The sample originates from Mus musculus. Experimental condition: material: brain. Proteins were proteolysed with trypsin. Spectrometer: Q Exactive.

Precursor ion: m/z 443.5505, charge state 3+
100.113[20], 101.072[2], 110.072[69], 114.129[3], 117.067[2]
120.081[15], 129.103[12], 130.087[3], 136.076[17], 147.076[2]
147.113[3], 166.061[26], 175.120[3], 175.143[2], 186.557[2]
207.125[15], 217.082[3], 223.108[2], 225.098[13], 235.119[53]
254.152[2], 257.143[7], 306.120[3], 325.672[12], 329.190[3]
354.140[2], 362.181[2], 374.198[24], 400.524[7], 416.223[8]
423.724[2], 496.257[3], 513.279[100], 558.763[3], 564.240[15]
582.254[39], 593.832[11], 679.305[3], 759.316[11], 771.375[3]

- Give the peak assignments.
  y1 +R = 175.120 | y3 +GP = 329.190 | y4 +S = 416.223 | y5 +P = 513.279 | y5++ = 257.143 | y6++ +H = 325.672 | y7++ +P = 374.198 | b2 +HS = 225.098 | b3 +E = 354.140 | b5 +LD = 582.254 | b6 +P = 679.305 | y5-NH3 = 496.257 | b5-H2O = 564.240 | int PH-CO = 207.125 | int SE = 217.082 | int PH = 235.119 | imm(H) = 110.072

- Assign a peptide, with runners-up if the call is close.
  HSELDPHPSGPR, 0.99

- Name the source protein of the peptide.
  Syntaphilin (Snph, Q80U23), residues 346 to 357.

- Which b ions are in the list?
  b2, b3, b5 and b6.